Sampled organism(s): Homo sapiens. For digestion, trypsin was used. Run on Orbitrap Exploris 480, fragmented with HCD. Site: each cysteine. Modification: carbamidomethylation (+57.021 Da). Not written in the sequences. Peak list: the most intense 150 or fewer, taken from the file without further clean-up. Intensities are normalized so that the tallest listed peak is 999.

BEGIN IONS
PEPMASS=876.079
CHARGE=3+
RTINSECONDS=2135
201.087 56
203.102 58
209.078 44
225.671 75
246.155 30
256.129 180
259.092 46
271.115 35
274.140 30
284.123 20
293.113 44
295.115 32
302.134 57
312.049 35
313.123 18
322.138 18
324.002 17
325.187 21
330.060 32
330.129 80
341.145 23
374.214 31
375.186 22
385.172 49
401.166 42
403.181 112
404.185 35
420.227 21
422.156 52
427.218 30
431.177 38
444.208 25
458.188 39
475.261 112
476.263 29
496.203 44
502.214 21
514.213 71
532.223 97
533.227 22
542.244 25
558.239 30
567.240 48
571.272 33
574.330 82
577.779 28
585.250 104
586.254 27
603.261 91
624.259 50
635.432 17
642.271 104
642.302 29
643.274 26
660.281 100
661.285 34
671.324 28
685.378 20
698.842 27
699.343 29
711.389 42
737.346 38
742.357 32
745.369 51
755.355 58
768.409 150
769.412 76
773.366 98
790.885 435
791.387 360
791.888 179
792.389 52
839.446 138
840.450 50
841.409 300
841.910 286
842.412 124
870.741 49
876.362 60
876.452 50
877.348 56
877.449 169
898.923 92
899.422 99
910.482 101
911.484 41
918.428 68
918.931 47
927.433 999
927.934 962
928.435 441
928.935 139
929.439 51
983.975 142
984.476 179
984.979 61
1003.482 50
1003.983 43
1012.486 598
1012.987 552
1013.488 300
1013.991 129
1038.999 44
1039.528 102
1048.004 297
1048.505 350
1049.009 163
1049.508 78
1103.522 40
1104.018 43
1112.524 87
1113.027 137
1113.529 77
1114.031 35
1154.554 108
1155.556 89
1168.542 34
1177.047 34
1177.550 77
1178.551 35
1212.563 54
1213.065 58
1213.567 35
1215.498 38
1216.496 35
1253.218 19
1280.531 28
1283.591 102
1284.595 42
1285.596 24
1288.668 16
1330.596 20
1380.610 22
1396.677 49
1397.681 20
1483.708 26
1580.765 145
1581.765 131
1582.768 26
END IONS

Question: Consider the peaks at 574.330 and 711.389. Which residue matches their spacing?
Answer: Delta = 137.059; match: histidine (H) (residue mass 137.059).

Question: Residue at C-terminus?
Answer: That is arginine (R).

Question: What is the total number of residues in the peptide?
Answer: Length: 26 residues.

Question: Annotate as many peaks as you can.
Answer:
201.09: internal AE
203.10: b2+
246.16: y2+
256.13: b3-H2O+
259.09: internal EE
274.14: b3+
284.12: internal TAE-H2O
302.13: internal TAE
330.13: internal AEE
374.21: y3+
375.19: a4+
385.17: b4-H2O+
401.17: internal AEEA
403.18: b4+
404.19: b4+ M+1
420.23: y8++
427.22: internal PSLE
431.18: internal TAEE
475.26: y4+
476.26: y4+ M+1
514.21: b5-H2O+
532.22: b5+
533.23: b5+ M+1
542.24: internal PSLED
574.33: y5+
577.78: y11++
585.25: b6-H2O+
586.25: b6-H2O+ M+1
603.26: b6+
642.27: b7-H2O+
642.30: y12++
643.27: b7-H2O+ M+1
660.28: b7+
661.29: b7+ M+1
698.84: y13++
699.34: y13++ M+1
711.39: y6+
742.36: y14++
745.37: a8+
755.36: b8-H2O+
768.41: y7+
769.41: y7+ M+1
773.37: b8+
790.89: y15++
791.39: y15++ M+1
791.89: y15++ M+2
792.39: y15++ M+3
839.45: y8+
840.45: y8+ M+1
841.41: y16++
841.91: y16++ M+1
842.41: y16++ M+2
898.92: y17++
899.42: y17++ M+1
910.48: y9+
911.48: y9+ M+1
918.43: y18-H2O++
918.93: y18-H2O++ M+1
927.43: y18++
927.93: y18++ M+1
928.44: y18++ M+2
928.94: y18++ M+3
983.98: y19++
984.48: y19++ M+1
984.98: y19++ M+2
1003.48: y20-H2O++
1003.98: y20-H2O++ M+1
1012.49: y20++
1012.99: y20++ M+1
1013.49: y20++ M+2
1013.99: y20++ M+3
1039.00: y21-H2O++
1039.53: y10+
1048.00: y21++
1048.51: y21++ M+1
1049.01: y21++ M+2
1049.51: y21++ M+3
1103.52: y22-H2O++
1104.02: y22-H2O++ M+1
1112.52: y22++
1113.03: y22++ M+1
1113.53: y22++ M+2
1114.03: y22++ M+3
1154.55: y11+
1155.56: y11+ M+1
1168.54: y23-NH3++
1177.05: y23++
1177.55: y23++ M+1
1212.56: y24++
1213.07: y24++ M+1
1213.57: y24++ M+2
1283.59: y12+
1284.60: y12+ M+1
1285.60: y12+ M+2
1396.68: y13+
1397.68: y13+ M+1
1483.71: y14+
1580.77: y15+
1581.77: y15+ M+1
1582.77: y15+ M+2

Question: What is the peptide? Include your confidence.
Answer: {"TTAEEAGIGDTPSLEDEAAGHVTQAR": 0.99}

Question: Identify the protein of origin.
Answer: Isoform Tau-C of Microtubule-associated protein tau (MAPT, P10636-5), residues 101 to 126.

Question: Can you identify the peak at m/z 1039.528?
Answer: The peak at m/z 1039.528 is assigned to y10+, which represents the last 10 residues (EAAGHVTQAR), charge 1+.

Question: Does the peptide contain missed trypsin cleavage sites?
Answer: No, none.

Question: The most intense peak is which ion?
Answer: Peak at m/z 927.433, assigned y18++: the last 18 residues (GDTPSLEDEAAGHVTQAR), charge 2+.